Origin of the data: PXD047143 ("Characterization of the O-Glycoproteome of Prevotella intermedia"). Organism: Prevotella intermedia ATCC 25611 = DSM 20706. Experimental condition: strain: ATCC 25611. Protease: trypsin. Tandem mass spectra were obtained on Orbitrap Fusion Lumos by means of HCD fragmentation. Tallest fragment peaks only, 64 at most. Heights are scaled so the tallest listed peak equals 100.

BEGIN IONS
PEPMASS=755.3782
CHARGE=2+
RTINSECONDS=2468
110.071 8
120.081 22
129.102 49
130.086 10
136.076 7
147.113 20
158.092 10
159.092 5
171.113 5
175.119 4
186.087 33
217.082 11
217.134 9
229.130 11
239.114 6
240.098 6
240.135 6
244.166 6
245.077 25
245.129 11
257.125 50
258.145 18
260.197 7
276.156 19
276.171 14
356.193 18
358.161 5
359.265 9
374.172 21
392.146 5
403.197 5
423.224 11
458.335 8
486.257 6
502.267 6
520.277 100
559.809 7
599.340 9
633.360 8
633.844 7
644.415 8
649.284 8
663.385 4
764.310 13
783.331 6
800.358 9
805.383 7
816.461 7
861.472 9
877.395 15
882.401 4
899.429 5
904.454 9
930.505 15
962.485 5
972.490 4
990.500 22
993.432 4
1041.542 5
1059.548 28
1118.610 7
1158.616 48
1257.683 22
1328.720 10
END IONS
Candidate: DEFKEDIIPFEK, probability 99%
Molecular formula: C70H104N14O23 | Monoisotopic mass: 1508.7399 Da | Error: +1.3 ppm | Intensity explained: 45% | Backbone bonds with an ion: 9 of 11 | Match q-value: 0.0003 | Order not fixed by the main ion series: D1-E2, K4-E5
Fragment assignments: 120.081: immonium F, 129.102: y1-H2O, 130.086: y1-NH3, 147.113: y1, 217.082: a2, 245.077: b2, 258.145: y2-H2O, 276.156: y2, 358.161: internal-EDI, 374.172: internal-PFE, 392.146: b3, 423.224: y3, 486.257: internal-KEDI, 502.267: y4-H2O, 520.277: y4, 559.809: y9²⁺, 633.360: y5, 649.284: b5, 764.310: b6, 861.472: y7, 877.395: b7, 1118.610: y9